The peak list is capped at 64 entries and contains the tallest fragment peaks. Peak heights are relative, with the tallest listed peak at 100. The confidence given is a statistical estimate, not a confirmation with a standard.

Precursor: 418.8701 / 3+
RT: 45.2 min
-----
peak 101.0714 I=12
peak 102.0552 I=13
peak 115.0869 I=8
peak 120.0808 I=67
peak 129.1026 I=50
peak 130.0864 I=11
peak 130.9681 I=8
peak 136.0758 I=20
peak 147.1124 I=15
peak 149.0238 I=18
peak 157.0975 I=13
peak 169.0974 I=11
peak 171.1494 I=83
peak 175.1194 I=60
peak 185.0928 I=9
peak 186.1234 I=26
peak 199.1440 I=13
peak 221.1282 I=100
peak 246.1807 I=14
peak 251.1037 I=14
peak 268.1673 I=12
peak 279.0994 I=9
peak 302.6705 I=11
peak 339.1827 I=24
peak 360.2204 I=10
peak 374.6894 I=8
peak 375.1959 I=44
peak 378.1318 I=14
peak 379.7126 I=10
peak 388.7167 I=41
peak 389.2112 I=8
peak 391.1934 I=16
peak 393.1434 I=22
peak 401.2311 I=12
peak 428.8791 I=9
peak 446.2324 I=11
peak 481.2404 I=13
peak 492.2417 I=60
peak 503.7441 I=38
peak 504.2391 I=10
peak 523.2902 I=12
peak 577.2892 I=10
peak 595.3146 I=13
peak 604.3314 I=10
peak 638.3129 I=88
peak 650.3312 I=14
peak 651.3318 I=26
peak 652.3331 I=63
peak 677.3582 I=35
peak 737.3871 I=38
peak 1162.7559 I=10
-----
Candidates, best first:
#1 TFDDVK[+57.0215]TTDR (0.90)
Molecular formula: C52H83N15O21; Mass error: -0.3 ppm; Explained intensity: 37%; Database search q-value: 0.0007; From protein: Succinate dehydrogenase [ubiquinone] flavoprotein subunit, mitochondrial (SDH1, Q00711); Protein positions: 538-547; Taxon: Saccharomyces cerevisiae; Residues the ladder does not order: T1-F2, T8-D9
Interpreted peaks:
221.1282: a2
120.0808: F immonium
492.2417: y4
175.1194: y1
388.7167: y6++
503.7441: y8++
677.3582: y5
339.1827: y5++
391.1934: y3
378.1318: internal FDD
446.2324: y7++
379.7126: y6-H2O++

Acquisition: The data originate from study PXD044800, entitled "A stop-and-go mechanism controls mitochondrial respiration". Material from Saccharomyces cerevisiae was analysed. Sample details: material: mitochondria. enzyme=trypsin. Measurements were performed with Orbitrap Exploris 480 as the instrument.